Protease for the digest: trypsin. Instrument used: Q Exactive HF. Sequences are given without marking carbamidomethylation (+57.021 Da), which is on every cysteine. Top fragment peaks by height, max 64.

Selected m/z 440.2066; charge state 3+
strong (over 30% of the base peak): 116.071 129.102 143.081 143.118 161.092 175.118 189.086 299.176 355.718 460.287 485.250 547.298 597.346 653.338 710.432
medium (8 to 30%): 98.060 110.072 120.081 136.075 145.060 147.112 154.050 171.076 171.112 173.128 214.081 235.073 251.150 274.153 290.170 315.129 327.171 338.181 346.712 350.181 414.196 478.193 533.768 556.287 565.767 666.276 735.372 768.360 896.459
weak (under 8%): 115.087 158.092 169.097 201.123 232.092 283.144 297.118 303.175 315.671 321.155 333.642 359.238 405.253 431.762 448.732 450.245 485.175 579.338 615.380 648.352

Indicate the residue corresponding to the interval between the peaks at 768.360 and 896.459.
The two peaks differ by 128.099; this matches lysine (K), residue mass 128.095.

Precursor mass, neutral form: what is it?
1317.598 Da, from (m/z − 1.00728) × 3.

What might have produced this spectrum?
STSM(ox)KDPAFYR
ID confidence: almost certain, 99%
Other candidates: nothing close

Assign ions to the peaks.
120.08,imm F
136.08,imm Y
158.09,y1-NH3+
161.09,a2+
171.08,b2-H2O+
175.12,y1+
189.09,b2+
321.16,y2-NH3+
327.17,y5++
333.64,b6++
338.18,y2+
448.73,y7++
478.19,internal SM(ox)KD
485.25,y3+
533.77,y9-CH4SO++
556.29,y4+
565.77,y9++
653.34,y5+
666.28,b6+
768.36,y6+
896.46,y7+

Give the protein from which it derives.
Uncharacterized protein (A0A7M7TCF4), residues 430 to 440.

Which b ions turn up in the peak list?
b2 and b6.

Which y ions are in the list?
y1, y2, y3, y4, y5, y6, y7 and y9.

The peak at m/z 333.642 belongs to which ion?
The ion b6++ accounts for m/z 333.642: the first 6 residues (STSMKD), charge 2+.